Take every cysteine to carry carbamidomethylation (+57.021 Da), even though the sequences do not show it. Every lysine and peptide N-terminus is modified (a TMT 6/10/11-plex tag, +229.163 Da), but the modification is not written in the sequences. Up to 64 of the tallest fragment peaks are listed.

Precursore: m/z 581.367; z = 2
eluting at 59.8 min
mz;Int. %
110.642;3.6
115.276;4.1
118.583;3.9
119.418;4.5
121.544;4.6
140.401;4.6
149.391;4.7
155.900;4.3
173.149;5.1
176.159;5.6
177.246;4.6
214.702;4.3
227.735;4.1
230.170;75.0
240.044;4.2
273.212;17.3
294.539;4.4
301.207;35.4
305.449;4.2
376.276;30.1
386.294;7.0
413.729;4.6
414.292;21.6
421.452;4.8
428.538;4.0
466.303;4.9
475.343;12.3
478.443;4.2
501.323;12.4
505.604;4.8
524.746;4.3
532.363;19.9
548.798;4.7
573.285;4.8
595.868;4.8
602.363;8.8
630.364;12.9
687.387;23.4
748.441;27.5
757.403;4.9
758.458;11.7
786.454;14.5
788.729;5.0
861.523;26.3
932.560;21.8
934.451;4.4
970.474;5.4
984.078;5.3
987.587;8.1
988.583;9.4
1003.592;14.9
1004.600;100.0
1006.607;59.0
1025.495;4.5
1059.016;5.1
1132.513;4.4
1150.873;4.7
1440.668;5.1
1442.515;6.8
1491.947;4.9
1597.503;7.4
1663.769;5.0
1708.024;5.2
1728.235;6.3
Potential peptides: {"ALSEGVK": 0.99}
PTMs: only the fixed ones; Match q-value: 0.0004; Residues whose order the peaks leave open: none
Interpreted peaks: y1 (376.276), y2 (475.343), y3 (532.363), y5 (748.441), y6 (861.523), b1 (301.207), b2 (414.292), b3 (501.323), b4 (630.364), b5 (687.387), b6 (786.454), a1 (273.212), a2 (386.294), a4 (602.363), a6 (758.458), cleaved tag (230.170)

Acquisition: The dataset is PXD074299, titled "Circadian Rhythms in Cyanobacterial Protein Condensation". The specimen is from Synechococcus elongatus PCC 7942 = FACHB-805. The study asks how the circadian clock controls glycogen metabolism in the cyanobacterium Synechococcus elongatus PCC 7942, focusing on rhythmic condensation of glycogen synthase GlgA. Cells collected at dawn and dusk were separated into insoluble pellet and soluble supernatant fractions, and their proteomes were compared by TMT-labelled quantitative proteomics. Pellet and supernatant proteins chloroform-methanol extracted, trypsin digested, TMT labelled and fractionated; nano C18 Reprosil column, 180 min ACN gradient, Orbitrap Fusion Lumos DDA top20 HCD. Conditions of this sample: strain: PCC 7942; time: dusk; extract: insoluble pellet fraction. Enzyme: trypsin. MS2 spectra: HCD, acquired on Orbitrap Fusion Lumos.